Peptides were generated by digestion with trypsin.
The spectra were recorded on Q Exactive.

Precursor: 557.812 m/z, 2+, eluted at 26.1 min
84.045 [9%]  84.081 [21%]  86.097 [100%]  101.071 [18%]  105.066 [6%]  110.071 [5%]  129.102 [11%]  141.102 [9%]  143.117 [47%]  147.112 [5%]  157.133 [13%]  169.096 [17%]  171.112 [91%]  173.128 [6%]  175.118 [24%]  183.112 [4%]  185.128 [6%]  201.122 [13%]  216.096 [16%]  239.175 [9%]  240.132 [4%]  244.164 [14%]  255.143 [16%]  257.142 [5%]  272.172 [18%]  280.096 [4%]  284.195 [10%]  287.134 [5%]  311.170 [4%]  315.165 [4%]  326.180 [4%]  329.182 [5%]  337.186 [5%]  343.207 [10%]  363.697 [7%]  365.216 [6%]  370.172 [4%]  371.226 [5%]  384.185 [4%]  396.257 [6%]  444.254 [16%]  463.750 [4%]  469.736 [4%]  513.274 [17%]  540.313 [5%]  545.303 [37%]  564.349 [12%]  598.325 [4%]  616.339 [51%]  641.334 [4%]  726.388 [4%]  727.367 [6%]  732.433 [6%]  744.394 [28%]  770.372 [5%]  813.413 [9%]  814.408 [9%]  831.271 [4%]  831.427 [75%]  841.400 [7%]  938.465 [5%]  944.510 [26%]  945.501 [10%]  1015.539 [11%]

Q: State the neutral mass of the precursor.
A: A neutral mass of 1113.609 Da follows from (m/z − 1.00728) × 2.

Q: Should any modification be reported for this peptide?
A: No, there is none to report.

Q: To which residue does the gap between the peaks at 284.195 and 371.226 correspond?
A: Subtraction gives 87.031, which matches the residue mass of serine (S) (87.032).

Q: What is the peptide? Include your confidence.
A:
1. VALSQATTAPR (0.99)

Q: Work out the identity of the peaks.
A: 86.097 (Imm-L/I) | 171.112 (b2) | 831.427 (y8) | 616.339 (y6) | 143.117 (a2) | 545.303 (y5) | 744.394 (y7) | 944.510 (y9) | 175.118 (y1) | 101.071 (Imm-Q) | 272.172 (y2) | 169.096 (int(AP)) | 216.096 (int(SQ)) | 444.254 (y4) | 255.143 (y2-NH3) | 201.122 (int(LS)) | 157.133 (int(AL-CO)) | 1015.539 (y10) | 284.195 (b3) | 343.207 (y3) | 84.045 (Imm-Q-NH3) | 141.102 (int(AP-CO)) | 814.408 (y8-NH3) | 813.413 (y8-H2O) | 363.697 (y7-H2O++) | 185.128 (int(AL)) | 173.128 (int(LS-CO)) | 727.367 (y7-NH3) | 329.182 (int(LSQ)) | 287.134 (int(SQA)) | 371.226 (b4) | 311.170 (int(LSQ-H2O)) | 598.325 (y6-H2O) | 326.180 (y3-NH3) | 463.750 (y9-H2O++) | 726.388 (y7-H2O) | 183.112 (int(LS-H2O))
Likely also present: KAPVPAPAPAEQPSGPR, charge 3, m/z 557.30; its peaks: 396.257 (b4) | 513.274 (y5) | 564.349 (b6) | 641.334 (y6) | 732.433 (b8) | 770.372 (y7) | 938.465 (y9)